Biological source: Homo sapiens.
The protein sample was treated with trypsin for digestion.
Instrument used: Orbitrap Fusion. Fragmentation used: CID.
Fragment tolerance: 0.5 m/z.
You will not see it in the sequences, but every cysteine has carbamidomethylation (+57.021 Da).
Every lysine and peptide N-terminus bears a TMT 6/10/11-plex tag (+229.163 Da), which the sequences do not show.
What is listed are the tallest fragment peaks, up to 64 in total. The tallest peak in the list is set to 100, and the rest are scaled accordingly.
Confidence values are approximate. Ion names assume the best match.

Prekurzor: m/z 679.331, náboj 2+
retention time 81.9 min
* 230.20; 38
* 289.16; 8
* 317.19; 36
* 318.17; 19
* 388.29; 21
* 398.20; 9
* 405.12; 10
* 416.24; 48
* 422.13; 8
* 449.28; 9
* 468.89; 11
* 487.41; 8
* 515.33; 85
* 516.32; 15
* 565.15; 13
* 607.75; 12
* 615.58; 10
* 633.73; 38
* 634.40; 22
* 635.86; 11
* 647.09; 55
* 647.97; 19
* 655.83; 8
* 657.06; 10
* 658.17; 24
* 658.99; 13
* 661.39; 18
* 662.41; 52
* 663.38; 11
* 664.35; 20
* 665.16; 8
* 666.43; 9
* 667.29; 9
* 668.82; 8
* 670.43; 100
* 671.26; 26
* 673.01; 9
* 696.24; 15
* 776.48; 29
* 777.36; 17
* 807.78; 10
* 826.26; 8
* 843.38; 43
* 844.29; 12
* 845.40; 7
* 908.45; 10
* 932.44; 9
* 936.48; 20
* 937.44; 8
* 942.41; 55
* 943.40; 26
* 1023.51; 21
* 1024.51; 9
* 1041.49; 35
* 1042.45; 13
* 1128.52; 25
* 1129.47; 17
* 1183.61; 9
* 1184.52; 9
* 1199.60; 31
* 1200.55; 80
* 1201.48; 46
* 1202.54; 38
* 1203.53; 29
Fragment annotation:
696.24	y(5)
843.38	y(6) +F
942.41	y(7) +V
1041.49	y(8) +V
317.19	b(1) +S
416.24	b(2) +V
515.33	b(3) +V
662.41	b(4) +F
776.48	b(5) +N
936.48	b(6) +C
1023.51	b(7) +S
1183.61	b(8) +C
405.12	y(3)-NH3
565.15	y(4)-NH3
826.26	y(6)-NH3
398.20	b(2)-H2O
289.16	a(1)
388.29	a(2)
487.41	a(3)
634.40	a(4)
908.45	a(6)
422.13	y(3) or y(6)++
670.43	prec-H2O++
516.32	b(3) isotope
663.38	b(4) isotope
777.36	b(5) isotope
844.29	y(6) isotope
937.44	b(6) isotope
943.40	y(7) isotope
1024.51	b(7) isotope
1042.45	y(8) isotope
Interpretation: SVVFNCSCR
Posterior probability: 99%
Calculated mass: 1356.6481 Da; Matched intensity: 53%; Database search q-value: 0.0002; Protein match: Signal-induced proliferation-associated 1-like protein 1 (SIPA1L1, O43166); Organism: Homo sapiens; Stretches of unproven order: none